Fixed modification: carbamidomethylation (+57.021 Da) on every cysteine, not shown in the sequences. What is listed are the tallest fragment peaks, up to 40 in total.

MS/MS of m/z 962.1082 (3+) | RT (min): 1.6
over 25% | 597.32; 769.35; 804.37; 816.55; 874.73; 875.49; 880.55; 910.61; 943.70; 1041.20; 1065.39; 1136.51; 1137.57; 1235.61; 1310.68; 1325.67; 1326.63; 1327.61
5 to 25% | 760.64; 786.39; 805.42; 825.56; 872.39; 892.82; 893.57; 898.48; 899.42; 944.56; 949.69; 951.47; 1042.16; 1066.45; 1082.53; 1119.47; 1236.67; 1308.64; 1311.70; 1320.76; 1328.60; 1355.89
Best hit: EVPAFAADAN[+0.9840]GYLDTLVANFNEEDAAR, probability 80%
Ion assignments: 597.32 -> b(6)-H2O+, 786.39 -> y(7)-H2O+, 804.37 -> y(7)+, 805.42 -> y(7)+ isotope, 816.55 -> b(16)-H2O++, 825.56 -> b(16)++, 872.39 -> b(9)+, 874.73 -> b(17)++, 910.61 -> b(18)++, 949.69 -> y(17)++, 951.47 -> y(8)+, 1041.20 -> b(20)++, 1065.39 -> y(9)+, 1066.45 -> y(9)+ isotope, 1119.47 -> y(10)-NH3+, 1136.51 -> y(10)+, 1137.57 -> y(10)+ isotope, 1235.61 -> y(11)+, 1236.67 -> y(11)+ isotope, 1355.89 -> b(26)++

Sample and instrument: Digestion: trypsin. Recorded on LTQ Orbitrap Velos. Expect fragment mass errors of up to 0.5 m/z.